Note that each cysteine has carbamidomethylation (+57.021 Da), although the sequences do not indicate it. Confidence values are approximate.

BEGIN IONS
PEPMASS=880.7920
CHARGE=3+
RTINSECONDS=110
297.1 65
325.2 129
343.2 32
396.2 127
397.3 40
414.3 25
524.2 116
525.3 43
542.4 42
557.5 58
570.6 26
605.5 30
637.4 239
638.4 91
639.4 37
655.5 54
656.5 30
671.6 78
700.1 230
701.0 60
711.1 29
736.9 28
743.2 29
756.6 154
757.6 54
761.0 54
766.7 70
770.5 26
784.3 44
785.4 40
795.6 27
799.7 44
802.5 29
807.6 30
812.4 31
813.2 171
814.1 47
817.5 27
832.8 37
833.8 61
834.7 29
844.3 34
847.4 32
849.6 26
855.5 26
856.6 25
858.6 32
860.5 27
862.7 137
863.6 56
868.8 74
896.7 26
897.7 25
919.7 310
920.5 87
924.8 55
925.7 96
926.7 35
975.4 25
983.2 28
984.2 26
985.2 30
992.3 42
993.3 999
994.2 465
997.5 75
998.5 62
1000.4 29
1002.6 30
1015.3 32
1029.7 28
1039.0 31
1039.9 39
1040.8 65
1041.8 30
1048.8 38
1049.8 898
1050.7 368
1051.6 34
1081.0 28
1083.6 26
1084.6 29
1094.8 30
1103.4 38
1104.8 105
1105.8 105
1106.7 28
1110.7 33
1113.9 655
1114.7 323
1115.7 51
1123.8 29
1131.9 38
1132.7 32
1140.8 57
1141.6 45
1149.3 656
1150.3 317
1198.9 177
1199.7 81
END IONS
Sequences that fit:
1. ENVAQLFNVLLGDSHGLNIETLDK as its M+1 isotope, probability 0.90
Mods: none; Residues the ladder does not order: E1-N2, G12-H15, G16-I19, E20-K24
Annotation: 325.2: b(3)-H2O, 343.2: b(3), 396.2: b(4)-H2O, 397.3: b(4)-H2O iso1, 414.3: b(4), 524.2: b(5)-H2O, 605.5: y(5), 637.4: b(6)-H2O, 638.4: b(6)-H2O iso1, 655.5: b(6), 656.5: b(6) iso1, 700.1: y(13)++, 756.6: y(14)++, 802.5: b(7), 813.2: y(15)++, 862.7: y(16)++, 919.7: y(17)++, 993.3: y(18)++, 1002.6: y(9), 1049.8: y(19)++, 1104.8: y(20)-H2O++, 1113.9: y(20)++, 1149.3: y(21)++, 1198.9: y(22)++

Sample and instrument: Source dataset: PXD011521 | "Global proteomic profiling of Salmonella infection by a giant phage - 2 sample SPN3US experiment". The peptides result from digestion with trypsin. Instrument used: LTQ Orbitrap Velos. Fragments were measured at unit resolution, so match them within 0.5 m/z.